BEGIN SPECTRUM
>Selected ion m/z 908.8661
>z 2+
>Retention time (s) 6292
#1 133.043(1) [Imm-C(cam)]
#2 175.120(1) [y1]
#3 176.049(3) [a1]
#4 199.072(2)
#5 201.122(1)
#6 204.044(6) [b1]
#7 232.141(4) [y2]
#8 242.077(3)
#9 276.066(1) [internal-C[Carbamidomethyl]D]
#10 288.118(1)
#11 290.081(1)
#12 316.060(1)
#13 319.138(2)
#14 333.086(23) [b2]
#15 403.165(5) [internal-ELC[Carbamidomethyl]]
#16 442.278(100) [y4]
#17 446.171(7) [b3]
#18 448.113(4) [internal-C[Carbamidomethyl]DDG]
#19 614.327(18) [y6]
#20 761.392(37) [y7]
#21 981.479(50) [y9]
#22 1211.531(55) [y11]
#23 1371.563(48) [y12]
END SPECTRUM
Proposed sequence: [Carbamyl]-C[Carbamidomethyl]ELC[Carbamidomethyl]DDGYFGDPLGR 90%
Modified residues: carbamylation on the N-terminus, carbamidomethylation on C1 and carbamidomethylation on C4
Chemical formula: C75H109N21O28S2
Precursor mass error: -0.9 ppm
Intensity explained: 97%
Cleavages seen: 10 of 14
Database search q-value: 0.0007
Precursor neutral mass: 1815.718 Da

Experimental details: The biological source of the sample is Homo sapiens. Sample details: clinical group: ovarian cancer metastasis; extract: ECM enrichment, urea solubilization, trypsin digest. Proteins were digested with trypsin. What were the spectra measured on? Q Exactive.